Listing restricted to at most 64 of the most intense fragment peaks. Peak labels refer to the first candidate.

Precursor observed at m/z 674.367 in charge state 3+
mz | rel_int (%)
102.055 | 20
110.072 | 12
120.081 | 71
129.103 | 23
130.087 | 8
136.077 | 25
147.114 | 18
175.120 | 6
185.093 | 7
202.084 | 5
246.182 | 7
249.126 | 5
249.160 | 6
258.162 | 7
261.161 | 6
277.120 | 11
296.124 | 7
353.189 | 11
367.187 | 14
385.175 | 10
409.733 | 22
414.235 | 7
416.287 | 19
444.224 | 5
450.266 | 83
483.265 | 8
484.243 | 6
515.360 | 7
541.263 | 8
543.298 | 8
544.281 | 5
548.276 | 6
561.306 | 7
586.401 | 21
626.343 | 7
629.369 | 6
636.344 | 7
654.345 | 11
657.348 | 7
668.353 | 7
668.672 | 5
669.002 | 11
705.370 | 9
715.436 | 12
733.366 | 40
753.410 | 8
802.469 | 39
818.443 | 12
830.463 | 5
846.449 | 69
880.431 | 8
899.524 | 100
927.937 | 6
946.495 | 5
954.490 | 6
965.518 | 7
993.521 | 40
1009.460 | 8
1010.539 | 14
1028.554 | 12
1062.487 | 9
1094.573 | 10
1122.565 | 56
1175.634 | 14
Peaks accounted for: 102.06 imm(E) | 120.08 imm(F) | 129.10 y1-H2O | 130.09 y1-NH3 | 136.08 imm(Y) | 147.11 y1 | 185.09 internal PS | 246.18 y2 | 249.13 internal FE-CO | 249.16 a2 | 261.16 internal LF | 277.12 internal FE | 367.19 b6++ | 385.18 internal PSEA | 416.29 y4 | 450.27 y9++ | 484.24 internal PSEAV | 515.36 y5 | 541.26 internal PSEAVG | 586.40 y6 | 636.34 y12-NH3++ | 668.35 p-H2O+++ | 705.37 a6 | 715.44 y7 | 733.37 b6 | 802.47 y8 | 846.45 b7 | 899.52 y9 | 954.49 y17++ | 965.52 a8 | 993.52 b8 | 1028.55 y10 | 1094.57 a9 | 1122.57 b9 | 1175.63 y11
Candidates, best first: {"LYDRNALFEPSEAVGIVK": "99%"}
PTMs: none | Chemical formula: C92H145N23O28 | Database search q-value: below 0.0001 | Source protein: Large ribosomal subunit protein uL1 (rplA, A0A8S0X3I8) | Residues: 14-31 | Taxon: Acididesulfobacillus acetoxydans | Residues the ladder does not order: Y2-A6, G15-I16

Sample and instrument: Taxon: Acididesulfobacillus acetoxydans. Recorded for this sample: strain: DSM 29876; material: cells; medium: anoxic basal medium with glycerol and yeast extract; time: mid-exponential phase; treatment: nitrate as electron acceptor (20 mM nitrate). Proteins were proteolysed with trypsin. Instrument: Orbitrap Exploris 480, HCD.